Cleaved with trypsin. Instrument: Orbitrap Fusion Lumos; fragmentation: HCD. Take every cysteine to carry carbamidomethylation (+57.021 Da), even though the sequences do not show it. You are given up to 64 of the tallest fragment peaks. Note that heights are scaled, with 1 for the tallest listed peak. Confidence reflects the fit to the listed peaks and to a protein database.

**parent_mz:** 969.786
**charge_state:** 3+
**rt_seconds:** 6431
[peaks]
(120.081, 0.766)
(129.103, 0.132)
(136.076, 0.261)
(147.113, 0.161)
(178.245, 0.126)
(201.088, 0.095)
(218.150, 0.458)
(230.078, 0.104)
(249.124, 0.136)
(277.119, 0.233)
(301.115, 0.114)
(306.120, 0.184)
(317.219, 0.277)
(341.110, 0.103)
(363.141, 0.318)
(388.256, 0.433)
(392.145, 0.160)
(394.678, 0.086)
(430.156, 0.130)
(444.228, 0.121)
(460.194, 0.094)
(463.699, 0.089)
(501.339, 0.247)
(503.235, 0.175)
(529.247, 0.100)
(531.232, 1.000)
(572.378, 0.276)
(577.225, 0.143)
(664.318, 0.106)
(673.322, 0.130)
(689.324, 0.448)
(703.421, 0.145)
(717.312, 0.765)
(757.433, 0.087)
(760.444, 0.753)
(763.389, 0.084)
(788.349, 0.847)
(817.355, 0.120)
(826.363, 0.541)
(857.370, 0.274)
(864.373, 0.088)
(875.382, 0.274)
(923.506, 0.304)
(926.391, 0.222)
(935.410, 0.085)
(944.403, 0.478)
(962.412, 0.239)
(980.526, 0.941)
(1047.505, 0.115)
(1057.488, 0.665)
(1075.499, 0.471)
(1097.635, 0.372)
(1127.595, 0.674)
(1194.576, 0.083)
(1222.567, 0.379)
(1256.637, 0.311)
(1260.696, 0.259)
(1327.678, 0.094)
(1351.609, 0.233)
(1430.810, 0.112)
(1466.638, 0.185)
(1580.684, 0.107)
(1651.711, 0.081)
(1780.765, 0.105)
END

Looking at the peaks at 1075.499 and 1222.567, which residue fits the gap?
Gap 147.068: phenylalanine (F), residue mass 147.068.

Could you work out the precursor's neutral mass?
With 1.00728 as the proton mass, (m/z − 1.00728) × 3 = 2906.336 Da.

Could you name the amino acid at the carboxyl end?
The residue is lysine (K).

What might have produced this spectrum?
[-17.0265]-QGHGPAWASSLFEDNAEFGYGMALAVAK (99%)

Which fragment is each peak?
120.081: immonium F | 129.103: y(1)-H2O | 136.076: immonium Y | 147.113: y(1) | 201.088: internal-AE | 218.150: y(2) | 230.078: internal-DN | 249.124: internal-FE-CO | 277.119: internal-FE | 301.115: internal-DNA | 306.120: b(3) | 317.219: y(3) | 363.141: b(4) | 388.256: y(4) | 392.145: internal-FED | 394.678: b(8)^2+ | 430.156: internal-EDNA | 460.194: b(5) | 501.339: y(5) | 503.235: a(6) | 529.247: b(11)-H2O^2+ | 531.232: b(6) | 572.378: y(6) | 703.421: y(7) | 717.312: b(7) | 760.444: y(8) | 788.349: b(8) | 817.355: b(16)-H2O^2+ | 826.363: b(16)^2+ | 857.370: b(9)-H2O | 875.382: b(9) | 923.506: y(9) | 944.403: b(10)-H2O | 962.412: b(10) | 980.526: y(10) | 1047.505: a(11) | 1057.488: b(11)-H2O | 1075.499: b(11) | 1127.595: y(11) | 1194.576: a(12) | 1222.567: b(12) | 1256.637: y(12) | 1327.678: y(13) | 1351.609: b(13) | 1466.638: b(14) | 1580.684: b(15) | 1651.711: b(16) | 1780.765: b(17)

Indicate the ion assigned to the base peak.
m/z 531.232 represents b(6), namely the first 6 residues (QGHGPA), charge 1+.

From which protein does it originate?
Pyruvate:ferredoxin oxidoreductase (Moth_0064, Q2RMD6), residues 855 to 882 (other genes whose proteins hold it: 1).

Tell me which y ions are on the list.
y1, y2, y3, y4, y5, y6, y7, y8, y9, y10, y11, y12 and y13.